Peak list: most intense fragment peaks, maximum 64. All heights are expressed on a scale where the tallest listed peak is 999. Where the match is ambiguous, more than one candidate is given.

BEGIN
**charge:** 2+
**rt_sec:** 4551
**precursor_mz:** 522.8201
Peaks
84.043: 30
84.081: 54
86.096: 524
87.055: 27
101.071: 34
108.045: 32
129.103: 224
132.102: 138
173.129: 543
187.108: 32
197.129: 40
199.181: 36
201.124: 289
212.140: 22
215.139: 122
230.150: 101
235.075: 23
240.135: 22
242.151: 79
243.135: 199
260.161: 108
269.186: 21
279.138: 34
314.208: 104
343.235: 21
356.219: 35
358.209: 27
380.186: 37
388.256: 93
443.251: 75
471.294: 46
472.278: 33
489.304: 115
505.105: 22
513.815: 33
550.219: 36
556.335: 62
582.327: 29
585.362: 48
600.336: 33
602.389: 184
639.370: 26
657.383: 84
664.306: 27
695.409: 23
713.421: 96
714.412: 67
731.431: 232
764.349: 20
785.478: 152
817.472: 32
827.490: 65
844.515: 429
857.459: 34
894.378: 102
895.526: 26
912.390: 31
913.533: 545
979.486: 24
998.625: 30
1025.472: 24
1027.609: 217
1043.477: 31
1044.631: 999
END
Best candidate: SLLELTKQI (0.99)
Molecular formula: C47H85N11O15 | Error: +2.9 ppm | Explained intensity: 82% | Taxon: Homo sapiens | Measured neutral mass: 1043.626 Da | Stretches of unproven order: S1-L2
Peak assignments: immonium E-H2O (84.043), immonium K-NH3 (84.081), immonium L/I (86.096), immonium Q (101.071), y1+ (132.102), a2+ (173.129), int LT-H2O (197.129), b2+ (201.124), int TK-H2O (212.140), int LT (215.139), int TK (230.150), y2-H2O+ (242.151), y2-NH3+ (243.135), y2+ (260.161), b3+ (314.208), int LTK (343.235), int LLE (356.219), int TKQ (358.209), y3+ (388.256), b4+ (443.251), y4-H2O+ (471.294), y4-NH3+ (472.278), y4+ (489.304), p-H2O++ (513.815), b5+ (556.335), y5-NH3+ (585.362), y5+ (602.389), b6-H2O+ (639.370), b6+ (657.383), y6-H2O+ (713.421), y6+ (731.431), b7+ (785.478), y7-NH3+ (827.490), y7+ (844.515), b8-H2O+ (895.526), b8+ (913.533), p+ (1044.631)

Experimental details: Origin (species): Homo sapiens. Sample conditions: run type: fraction series; strain: SK-N-MC expressing HLA-A*02:01; material: cells; health: Ewing sarcoma; treatment: untreated; extract: HLA class I peptides (bb7.2 immunoprecipitation); fraction: 8. Undigested sample; no protease applied. Spectra from Orbitrap Fusion.